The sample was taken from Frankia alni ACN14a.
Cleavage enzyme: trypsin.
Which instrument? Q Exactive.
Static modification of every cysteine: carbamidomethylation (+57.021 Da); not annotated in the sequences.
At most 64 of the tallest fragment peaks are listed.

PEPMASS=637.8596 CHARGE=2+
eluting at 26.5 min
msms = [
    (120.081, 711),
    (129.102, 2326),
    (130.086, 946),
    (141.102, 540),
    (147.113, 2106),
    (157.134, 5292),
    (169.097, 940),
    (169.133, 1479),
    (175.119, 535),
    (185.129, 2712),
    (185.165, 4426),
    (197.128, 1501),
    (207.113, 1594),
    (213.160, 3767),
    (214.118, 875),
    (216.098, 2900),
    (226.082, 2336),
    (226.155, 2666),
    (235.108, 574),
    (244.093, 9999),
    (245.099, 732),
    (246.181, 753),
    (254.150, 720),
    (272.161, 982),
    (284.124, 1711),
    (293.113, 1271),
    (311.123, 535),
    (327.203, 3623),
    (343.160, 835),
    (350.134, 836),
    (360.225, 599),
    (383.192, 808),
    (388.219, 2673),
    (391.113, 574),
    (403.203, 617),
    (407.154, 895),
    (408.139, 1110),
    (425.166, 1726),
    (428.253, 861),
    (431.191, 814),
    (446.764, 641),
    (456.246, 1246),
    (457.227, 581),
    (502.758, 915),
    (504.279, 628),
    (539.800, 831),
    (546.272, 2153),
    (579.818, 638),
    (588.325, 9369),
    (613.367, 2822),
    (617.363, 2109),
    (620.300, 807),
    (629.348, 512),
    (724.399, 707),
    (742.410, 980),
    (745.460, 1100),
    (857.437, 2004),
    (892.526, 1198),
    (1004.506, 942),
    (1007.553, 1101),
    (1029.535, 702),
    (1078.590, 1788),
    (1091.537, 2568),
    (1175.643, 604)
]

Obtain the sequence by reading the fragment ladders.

Precursor neutral mass is 1273.705 Da (m/z 637.8596, charge state 2+).

In the y series, reading runs from the C-terminus and begins at water plus a proton (19.018):
y1 147.113: +128.095 = K
y2 246.181: +99.068 = V
y3 360.225: +114.044 = N
y? 617.363: +257.138 = possibly E + K, or R + T (order not shown)
y? 745.460: +128.097 = K
y? 892.526: +147.066 = F
y? 1007.553: +115.027 = D
y? 1078.590: +71.037 = A
y? 1175.643: +97.053 = P
What is left from the last y ion to MH+: 99.07 = V

The b-ion series, read from the N-terminus, with a start of 1.007 (one proton):
b2 197.128: +196.121 = possibly P + V (order not shown)
b? 383.192: +186.064 = possibly W, or A + D, or E + G (order not shown)
b? 1029.535: +646.343 = residues left unassigned
Last b ion to MH+ minus water: 227.17 = possibly K + V (order not shown)

The steps fix VPADFK<257.138>NVK, where a mass stands for residues that they leave open.

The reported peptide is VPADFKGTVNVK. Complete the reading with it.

GTV weighs 257.138, for the gap of 257.138.
Its calculated mass is 1273.703 Da, and the precursor gives 1273.705.

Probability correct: 99%
Interpreted peaks: 588.325 = y11++; 129.102 = y1-H2O; 617.363 = y6; 147.113 = y1; 1078.590 = y10; 284.124 = internal-PAD; 197.128 = b2; 169.133 = a2; 892.526 = y8; 1007.553 = y9; 745.460 = y7; 130.086 = y1-NH3; 539.800 = y10++; 431.191 = internal-PADF; 383.192 = b4; 246.181 = y2; 120.081 = Imm-F; 1029.535 = b10; 446.764 = y8++; 504.279 = y9++; 1175.643 = y11; 360.225 = y3; 629.348 = parent-NH3++
Probable second peptide in the scan: ALSFDEPKPSGK/2 at m/z 638.33, with 185.129 = b2; 272.161 = b3; 388.219 = y4; 613.367 = y6; 742.410 = y7; 857.437 = y8; 1004.506 = y9; 1091.537 = y10